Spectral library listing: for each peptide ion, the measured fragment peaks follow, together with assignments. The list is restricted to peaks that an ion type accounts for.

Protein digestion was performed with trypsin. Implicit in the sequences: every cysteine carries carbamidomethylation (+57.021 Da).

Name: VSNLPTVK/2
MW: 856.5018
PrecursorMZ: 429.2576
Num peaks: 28
129.102 16 y1-H2O
147.110 28 y1
159.111 92 a2
187.108 89 b2
202.079 41 int SN
228.134 18 int NL
246.181 54 y2
280.166 54 int PTV-H2O
283.143 28 b3-H2O
298.174 25 int PTV
301.152 79 b3
315.170 20 int SNL
347.234 52 y3
379.726 23 y7^2
386.248 45 a4
414.237 51 b4
426.269 86 y4-H2O
444.283 563 y4
539.359 20 y5-H2O
557.369 170 y5
594.320 28 b6-H2O
612.343 21 b6
654.383 40 y6-NH3
671.415 722 y6
672.410 26 y6 M+1
740.441 121 y7-H2O
741.428 37 y7-NH3
758.445 999 y7
Confidence: confident

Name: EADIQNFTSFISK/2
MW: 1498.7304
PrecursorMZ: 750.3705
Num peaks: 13
234.145 367 y2
298.102 389 b3-H2O
316.111 832 b3
401.201 453 a4
411.195 279 b4-H2O
429.202 174 b4
581.334 174 y5
682.381 999 y6
800.371 256 b7-H2O
829.446 387 y7
943.497 950 y8
1054.509 281 y9-NH3
1071.544 627 y9
Confidence: confident